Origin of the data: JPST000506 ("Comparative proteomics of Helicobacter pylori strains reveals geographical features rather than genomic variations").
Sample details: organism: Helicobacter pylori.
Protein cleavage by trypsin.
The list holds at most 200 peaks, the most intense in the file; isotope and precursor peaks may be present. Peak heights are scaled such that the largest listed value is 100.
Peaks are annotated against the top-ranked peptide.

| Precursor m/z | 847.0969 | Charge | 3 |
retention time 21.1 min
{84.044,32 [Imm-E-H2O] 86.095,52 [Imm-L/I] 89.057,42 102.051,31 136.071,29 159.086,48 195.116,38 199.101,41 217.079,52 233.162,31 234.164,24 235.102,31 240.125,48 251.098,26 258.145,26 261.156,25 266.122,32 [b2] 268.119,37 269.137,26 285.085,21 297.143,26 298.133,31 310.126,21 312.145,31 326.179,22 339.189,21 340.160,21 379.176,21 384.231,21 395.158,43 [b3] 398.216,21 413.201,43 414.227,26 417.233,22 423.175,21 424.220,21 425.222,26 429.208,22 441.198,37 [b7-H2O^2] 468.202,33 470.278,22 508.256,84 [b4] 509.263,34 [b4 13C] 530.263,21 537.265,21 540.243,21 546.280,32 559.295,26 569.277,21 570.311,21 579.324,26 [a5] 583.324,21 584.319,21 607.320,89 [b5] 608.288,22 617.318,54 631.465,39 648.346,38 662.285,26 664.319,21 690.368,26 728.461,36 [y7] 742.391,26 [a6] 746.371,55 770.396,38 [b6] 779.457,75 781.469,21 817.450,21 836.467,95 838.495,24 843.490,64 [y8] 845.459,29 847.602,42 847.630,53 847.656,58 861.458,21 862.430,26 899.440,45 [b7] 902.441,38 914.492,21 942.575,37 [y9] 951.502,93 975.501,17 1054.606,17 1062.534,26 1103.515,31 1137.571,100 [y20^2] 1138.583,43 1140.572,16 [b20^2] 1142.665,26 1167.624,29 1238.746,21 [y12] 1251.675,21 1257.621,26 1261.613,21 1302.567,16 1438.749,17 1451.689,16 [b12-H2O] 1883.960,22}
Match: [+57.0215]-AHELVYEWDTPAQVDGILNALK
Conf.: likely, 70%
Runners-up: AH[+57.0215]ELVYEWDTPAQVDGILNALK (long shot, 5%)
Observed mass: 2538.269 Da